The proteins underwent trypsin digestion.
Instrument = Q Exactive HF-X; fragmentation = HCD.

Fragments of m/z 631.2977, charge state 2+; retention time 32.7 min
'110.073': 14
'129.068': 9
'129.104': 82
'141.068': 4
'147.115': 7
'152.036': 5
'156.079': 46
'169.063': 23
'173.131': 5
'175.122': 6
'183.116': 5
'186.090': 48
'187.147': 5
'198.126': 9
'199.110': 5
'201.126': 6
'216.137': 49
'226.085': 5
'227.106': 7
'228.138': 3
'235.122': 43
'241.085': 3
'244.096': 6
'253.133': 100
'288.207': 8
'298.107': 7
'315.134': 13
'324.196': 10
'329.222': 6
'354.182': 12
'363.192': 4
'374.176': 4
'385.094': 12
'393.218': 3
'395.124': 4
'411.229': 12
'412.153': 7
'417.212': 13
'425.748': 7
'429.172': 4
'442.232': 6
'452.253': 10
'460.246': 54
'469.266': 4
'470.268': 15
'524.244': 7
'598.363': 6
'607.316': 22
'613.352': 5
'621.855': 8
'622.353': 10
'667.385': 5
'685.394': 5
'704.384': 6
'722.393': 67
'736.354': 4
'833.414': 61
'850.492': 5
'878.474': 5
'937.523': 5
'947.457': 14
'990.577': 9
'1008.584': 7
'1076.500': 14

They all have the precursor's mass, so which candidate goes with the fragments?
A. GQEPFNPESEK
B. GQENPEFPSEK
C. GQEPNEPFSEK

Candidate B: GQENPEFPSEK. In terms of matched b and y ions, the counts are 6 for A, 11 for B and 8 for C.

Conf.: confident
Identified fragments:
y1-H2O 129.10
y1 147.12
b2-NH3 169.06
b2 186.09
b3-NH3 298.11
b3 315.13
y3 363.19
internal PEF 374.18
b4-NH3 412.15
y7++ 417.21
y4-H2O 442.23
y4 460.25
y5 607.32
y6 736.35
y7 833.41
y8 947.46
y9 1076.50